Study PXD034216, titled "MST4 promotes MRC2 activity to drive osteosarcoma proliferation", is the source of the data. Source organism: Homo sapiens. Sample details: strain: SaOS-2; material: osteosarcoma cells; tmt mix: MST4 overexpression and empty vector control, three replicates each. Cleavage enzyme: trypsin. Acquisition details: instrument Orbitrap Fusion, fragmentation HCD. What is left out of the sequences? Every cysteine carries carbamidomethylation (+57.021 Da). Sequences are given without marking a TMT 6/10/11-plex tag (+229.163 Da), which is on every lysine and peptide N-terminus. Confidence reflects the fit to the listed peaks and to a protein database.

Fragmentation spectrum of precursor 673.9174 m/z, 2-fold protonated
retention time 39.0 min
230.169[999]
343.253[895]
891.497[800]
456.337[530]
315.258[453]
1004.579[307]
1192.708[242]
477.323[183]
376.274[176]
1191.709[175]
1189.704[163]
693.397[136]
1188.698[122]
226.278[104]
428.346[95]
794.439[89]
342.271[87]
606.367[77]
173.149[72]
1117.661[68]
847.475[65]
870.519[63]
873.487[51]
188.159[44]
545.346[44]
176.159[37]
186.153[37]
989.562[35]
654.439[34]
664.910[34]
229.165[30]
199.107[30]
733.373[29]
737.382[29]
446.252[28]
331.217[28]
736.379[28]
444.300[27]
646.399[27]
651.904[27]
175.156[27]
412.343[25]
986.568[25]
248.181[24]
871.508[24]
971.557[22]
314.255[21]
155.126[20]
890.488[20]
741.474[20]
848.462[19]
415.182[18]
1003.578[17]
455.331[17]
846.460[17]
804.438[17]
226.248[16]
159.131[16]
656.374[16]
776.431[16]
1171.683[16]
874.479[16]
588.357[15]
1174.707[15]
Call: ILPTSETK
How sure: very strong, 99%
PTMs: only the fixed ones
Elemental formula: C55[13C]8H109N11[15N]2O18
Calculated monoisotopic mass: 1345.8223 Da
Error: -1.5 ppm
Source protein: Protein SON (SON, P18583)
Residues: 1566-1573
Organism: Homo sapiens
Observed mass: 1345.820 Da
Residues whose order the peaks leave open: none
Identified fragments: y1+ 376.274; y2+ 477.323; y3+ 606.367; y4+ 693.397; y5+ 794.439; y6+ 891.497; y6++ 446.252; y7+ 1004.579; b1+ 343.253; b2+ 456.337; b4+ 654.439; b5+ 741.474; b6+ 870.519; b7+ 971.557; y3-H2O+ 588.357; y5-H2O+ 776.431; y6-H2O+ 873.487; y6-NH3+ 874.479; y7-H2O+ 986.568; a1+ 315.258; a2+ 428.346; prec-H2O++ 664.910; internal-PT 199.107; internal-PTSE 415.182; whole tag 230.169